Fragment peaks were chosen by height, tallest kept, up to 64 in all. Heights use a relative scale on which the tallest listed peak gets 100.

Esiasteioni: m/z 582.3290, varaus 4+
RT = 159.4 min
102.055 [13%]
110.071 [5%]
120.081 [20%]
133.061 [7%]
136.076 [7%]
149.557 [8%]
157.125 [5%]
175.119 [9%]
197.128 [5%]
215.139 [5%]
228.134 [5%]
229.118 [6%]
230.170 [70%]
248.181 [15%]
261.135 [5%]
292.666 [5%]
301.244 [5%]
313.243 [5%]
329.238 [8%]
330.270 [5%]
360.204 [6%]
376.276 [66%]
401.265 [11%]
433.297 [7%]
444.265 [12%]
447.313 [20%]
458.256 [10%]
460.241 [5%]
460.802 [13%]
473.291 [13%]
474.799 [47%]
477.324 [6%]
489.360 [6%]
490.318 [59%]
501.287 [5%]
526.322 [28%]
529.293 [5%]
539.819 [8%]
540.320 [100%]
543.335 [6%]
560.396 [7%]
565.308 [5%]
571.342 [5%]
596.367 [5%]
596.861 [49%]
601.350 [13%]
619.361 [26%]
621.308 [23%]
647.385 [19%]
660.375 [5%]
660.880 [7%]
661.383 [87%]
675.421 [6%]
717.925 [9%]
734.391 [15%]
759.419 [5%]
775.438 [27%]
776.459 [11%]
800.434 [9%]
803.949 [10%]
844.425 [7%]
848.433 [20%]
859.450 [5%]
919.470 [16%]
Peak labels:
540.320 → b5^2+
661.383 → b7^2+
230.170 → cleaved tag
376.276 → y1
490.318 → y2
596.861 → b6^2+
474.799 → b4^2+
775.438 → b9^2+
619.361 → y3
120.081 → immonium F
102.055 → immonium E
473.291 → y2-NH3
601.350 → y3-H2O
444.265 → b2
401.265 → b3^2+
803.949 → b10^2+
717.925 → b8^2+
329.238 → b1
229.118 → LD internal
301.244 → a1
759.419 → y5-H2O
Candidates:
* [TMT6plex]-VDK[TMT6plex]FMIELDGTENK[TMT6plex]: 99%
Calculated mass: 2325.2859 Da; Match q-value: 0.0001

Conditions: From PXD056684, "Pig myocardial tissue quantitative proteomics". Material from Sus scrofa domesticus was analysed. Recorded for this sample: strain: Large White; material: myocardial tissue. Proteolysis: trypsin. Mass spectrometer Orbitrap Fusion, fragmentation HCD.